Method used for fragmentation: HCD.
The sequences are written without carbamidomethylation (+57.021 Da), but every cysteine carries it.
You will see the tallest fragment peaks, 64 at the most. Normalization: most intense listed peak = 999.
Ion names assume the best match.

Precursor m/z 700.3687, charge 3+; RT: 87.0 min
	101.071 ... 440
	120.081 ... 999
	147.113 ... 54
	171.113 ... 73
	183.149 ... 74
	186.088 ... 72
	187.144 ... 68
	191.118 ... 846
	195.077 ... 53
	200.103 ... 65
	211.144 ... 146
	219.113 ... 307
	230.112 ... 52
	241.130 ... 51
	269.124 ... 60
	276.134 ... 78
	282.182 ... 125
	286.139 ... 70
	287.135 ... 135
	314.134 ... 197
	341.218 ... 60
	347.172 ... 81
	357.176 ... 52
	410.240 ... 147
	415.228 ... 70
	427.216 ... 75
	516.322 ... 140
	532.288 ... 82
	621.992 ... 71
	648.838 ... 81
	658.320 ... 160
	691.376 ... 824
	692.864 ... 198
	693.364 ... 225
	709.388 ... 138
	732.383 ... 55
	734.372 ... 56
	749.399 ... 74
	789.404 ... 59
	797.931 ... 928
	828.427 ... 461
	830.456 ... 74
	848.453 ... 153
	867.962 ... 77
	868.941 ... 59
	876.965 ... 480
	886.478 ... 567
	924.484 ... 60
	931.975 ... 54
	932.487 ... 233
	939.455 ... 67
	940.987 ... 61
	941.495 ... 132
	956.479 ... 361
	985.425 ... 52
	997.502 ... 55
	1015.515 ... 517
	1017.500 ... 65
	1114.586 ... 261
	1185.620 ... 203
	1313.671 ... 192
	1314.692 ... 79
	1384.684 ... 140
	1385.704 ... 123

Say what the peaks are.
- 101.071: immonium Q
- 120.081: immonium F
- 147.113: y1
- 171.113: internal-AV
- 183.149: internal-PL-CO
- 186.088: internal-QG
- 191.118: a2
- 200.103: internal-AQ
- 211.144: internal-PL
- 219.113: b2
- 269.124: internal-QGT-H2O
- 276.134: internal-FQ
- 282.182: internal-PLA
- 286.139: internal-VEG
- 287.135: internal-QGT
- 314.134: internal-PSE
- 347.172: b3
- 357.176: internal-AVEG
- 410.240: internal-PLAQ
- 415.228: y7 2+
- 516.322: y4
- 648.838: y12-NH3 2+
- 692.864: y13 2+
- 693.364: y13 2+ isotope
- 749.399: y14 2+
- 789.404: y15-NH3 2+
- 797.931: y15 2+
- 848.453: y16 2+
- 867.962: y17-H2O 2+
- 876.965: y17 2+
- 886.478: y8
- 931.975: y18-H2O 2+
- 932.487: y18-NH3 2+
- 940.987: y18 2+
- 941.495: y18 2+ isotope
- 997.502: y9-H2O
- 1015.515: y9
- 1114.586: y10
- 1185.620: y11
- 1313.671: y12

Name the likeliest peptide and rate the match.
AFQGTPLAQAVEGPSENVRK
P(correct): 99%
Not ruled out: none in contention

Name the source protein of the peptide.
Cytochrome b-c1 complex subunit 1, mitochondrial (UQCRC1, P31930), residues 191 to 210.

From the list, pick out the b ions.
b2 and b3.

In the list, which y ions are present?
y1, y4, y7, y8, y9, y10, y11, y12, y13, y14, y15, y16, y17 and y18.